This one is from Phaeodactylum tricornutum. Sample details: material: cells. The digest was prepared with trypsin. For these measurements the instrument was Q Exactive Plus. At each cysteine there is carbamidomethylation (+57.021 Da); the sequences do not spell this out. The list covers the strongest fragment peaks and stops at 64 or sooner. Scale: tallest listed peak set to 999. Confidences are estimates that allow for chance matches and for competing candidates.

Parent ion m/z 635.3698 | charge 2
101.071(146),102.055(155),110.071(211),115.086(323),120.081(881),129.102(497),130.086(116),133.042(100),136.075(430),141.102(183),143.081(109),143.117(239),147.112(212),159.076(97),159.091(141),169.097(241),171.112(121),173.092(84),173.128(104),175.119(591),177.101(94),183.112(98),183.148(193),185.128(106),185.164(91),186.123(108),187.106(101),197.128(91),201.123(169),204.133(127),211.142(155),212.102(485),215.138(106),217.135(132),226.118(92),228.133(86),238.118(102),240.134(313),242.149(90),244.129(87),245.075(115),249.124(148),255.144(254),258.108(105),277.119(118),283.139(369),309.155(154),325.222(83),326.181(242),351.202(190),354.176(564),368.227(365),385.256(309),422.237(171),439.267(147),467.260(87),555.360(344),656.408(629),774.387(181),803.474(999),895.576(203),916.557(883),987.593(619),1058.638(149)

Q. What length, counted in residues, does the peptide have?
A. 13 amino acid residues.

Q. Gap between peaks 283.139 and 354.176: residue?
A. The distance between the peaks is 71.037, which fits the residue mass of alanine (A), 71.037.

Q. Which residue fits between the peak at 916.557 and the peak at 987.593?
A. Observed 71.036, residue mass 71.037, matched to alanine (A).

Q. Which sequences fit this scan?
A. GGPAALFTGLPLR 99%

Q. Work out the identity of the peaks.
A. [(115.086, "internal AA-CO"), (120.081, "imm. F"), (141.102, "internal PA-CO"), (143.081, "internal AA"), (143.117, "internal GL-CO"), (159.076, "internal TG"), (169.097, "internal PA"), (171.112, "internal GL"), (175.119, "y1+"), (183.148, "internal LP-CO"), (185.128, "internal AL"), (211.142, "internal LP"), (212.102, "b3+"), (226.118, "internal GPA"), (240.134, "internal PAA"), (249.124, "internal FT"), (255.144, "a4+"), (283.139, "b4+"), (326.181, "a5+"), (354.176, "b5+"), (368.227, "y3-NH3+"), (385.256, "y3+"), (439.267, "a6+"), (467.260, "b6+"), (555.360, "y5+"), (656.408, "y6+"), (803.474, "y7+"), (916.557, "y8+"), (987.593, "y9+"), (1058.638, "y10+")]

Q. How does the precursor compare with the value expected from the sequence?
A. Taking 635.3693 as the calculated m/z, the error equals +0.7 ppm.

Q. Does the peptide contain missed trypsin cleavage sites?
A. Missed sites: 0.

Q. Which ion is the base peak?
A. m/z 803.474, ion y7+, the last 7 residues (FTGLPLR), charge 1+.